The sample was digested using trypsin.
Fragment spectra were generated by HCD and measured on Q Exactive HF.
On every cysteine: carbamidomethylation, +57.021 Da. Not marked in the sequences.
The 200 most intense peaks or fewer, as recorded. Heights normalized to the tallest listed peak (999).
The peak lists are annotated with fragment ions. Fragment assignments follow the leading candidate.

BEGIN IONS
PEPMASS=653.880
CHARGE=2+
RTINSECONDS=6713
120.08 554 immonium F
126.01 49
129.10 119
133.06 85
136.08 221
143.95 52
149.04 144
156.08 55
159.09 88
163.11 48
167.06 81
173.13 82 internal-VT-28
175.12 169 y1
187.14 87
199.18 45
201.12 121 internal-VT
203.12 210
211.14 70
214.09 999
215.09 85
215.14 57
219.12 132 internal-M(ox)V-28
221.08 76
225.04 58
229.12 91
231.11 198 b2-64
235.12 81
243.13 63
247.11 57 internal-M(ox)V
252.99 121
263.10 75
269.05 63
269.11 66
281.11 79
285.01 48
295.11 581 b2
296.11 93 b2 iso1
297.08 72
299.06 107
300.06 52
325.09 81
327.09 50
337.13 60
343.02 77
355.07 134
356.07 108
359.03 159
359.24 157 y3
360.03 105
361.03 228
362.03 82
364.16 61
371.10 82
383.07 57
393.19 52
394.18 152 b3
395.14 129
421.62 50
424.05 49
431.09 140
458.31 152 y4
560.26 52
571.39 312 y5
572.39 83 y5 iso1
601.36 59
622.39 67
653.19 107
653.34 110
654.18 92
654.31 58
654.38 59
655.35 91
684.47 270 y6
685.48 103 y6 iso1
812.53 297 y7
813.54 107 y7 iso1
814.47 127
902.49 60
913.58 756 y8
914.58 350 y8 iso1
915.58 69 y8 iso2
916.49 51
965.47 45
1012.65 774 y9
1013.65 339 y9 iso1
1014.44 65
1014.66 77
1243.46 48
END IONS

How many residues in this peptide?
Length: 11 residues.

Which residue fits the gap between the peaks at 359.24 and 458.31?
The spacing comes out at 99.07. That corresponds to valine (V), residue mass 99.07.

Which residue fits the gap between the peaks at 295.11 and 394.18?
Subtraction gives 99.07, which matches the residue mass of valine (V) (99.07).

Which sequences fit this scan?
  FM(ox)VTQILVALR [confident, 99%]

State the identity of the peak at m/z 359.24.
m/z 359.24, ion y3, the last 3 residues (ALR), charge 1+.

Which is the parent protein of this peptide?
Serine/threonine-protein kinase D3 (PRKD3, O94806), residues 678 to 688.

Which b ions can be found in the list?
b2 and b3.

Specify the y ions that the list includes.
y1, y3, y4, y5, y6, y7, y8 and y9.